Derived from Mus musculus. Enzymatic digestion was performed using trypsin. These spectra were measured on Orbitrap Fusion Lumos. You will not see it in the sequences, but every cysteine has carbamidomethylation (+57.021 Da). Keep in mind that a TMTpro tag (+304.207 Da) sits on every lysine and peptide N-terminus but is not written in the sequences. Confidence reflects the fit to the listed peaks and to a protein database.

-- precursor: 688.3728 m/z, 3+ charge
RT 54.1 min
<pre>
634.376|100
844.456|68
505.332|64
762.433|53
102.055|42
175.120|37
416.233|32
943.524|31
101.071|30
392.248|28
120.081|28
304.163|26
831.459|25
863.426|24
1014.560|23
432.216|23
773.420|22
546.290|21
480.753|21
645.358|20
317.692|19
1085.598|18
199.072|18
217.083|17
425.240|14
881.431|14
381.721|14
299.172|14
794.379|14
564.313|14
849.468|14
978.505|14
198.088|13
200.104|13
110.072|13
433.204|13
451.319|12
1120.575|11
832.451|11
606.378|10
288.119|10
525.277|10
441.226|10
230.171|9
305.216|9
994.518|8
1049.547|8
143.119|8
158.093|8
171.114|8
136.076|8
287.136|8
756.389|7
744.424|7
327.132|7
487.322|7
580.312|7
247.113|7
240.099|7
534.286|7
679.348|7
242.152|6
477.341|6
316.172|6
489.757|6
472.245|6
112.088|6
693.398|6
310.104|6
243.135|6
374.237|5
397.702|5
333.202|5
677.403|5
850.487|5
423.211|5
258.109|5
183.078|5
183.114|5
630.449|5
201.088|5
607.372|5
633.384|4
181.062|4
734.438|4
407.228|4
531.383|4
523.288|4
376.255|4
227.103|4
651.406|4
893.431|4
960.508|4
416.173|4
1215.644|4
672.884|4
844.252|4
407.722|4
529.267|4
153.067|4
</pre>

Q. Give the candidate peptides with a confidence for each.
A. SLEQSEAAVAQVLEER
Probability correct: 99%
Competing matches: none found

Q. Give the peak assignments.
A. 101.071 = immonium Q; 102.055 = immonium E; 112.088 = immonium R-17; 143.119 = internal AV-28; 158.093 = y1-17; 171.114 = internal AV; 175.120 = y1; 183.078 = internal EA-18; 199.072 = internal SE-18; 200.104 = internal AQ; 201.088 = internal EA; 217.083 = internal SE; 240.099 = internal EQ-18; 242.152 = internal AAV; 243.135 = internal LE; 258.109 = internal EQ; 287.136 = y2-17; 288.119 = internal SEA; 299.172 = internal VAQ; 304.163 = y2; 305.216 = cleaved tag; 392.248 = b1; 433.204 = y3; 477.341 = a2; 487.322 = b2-18; 505.332 = b2; 529.267 = y4-17; 546.290 = y4; 606.378 = a3; 634.376 = b3; 645.358 = y5; 734.438 = a4; 744.424 = b4-18; 756.389 = y6-17; 762.433 = b4; 773.420 = y6; 831.459 = b5-18; 844.456 = y7; 849.468 = b5; 943.524 = y8; 978.505 = b6; 1014.560 = y9; 1049.547 = b7; 1085.598 = y10; 1120.575 = b8

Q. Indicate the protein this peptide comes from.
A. Leucine zipper putative tumor suppressor 3 (Lzts3, A2AHG0), residues 368 to 383.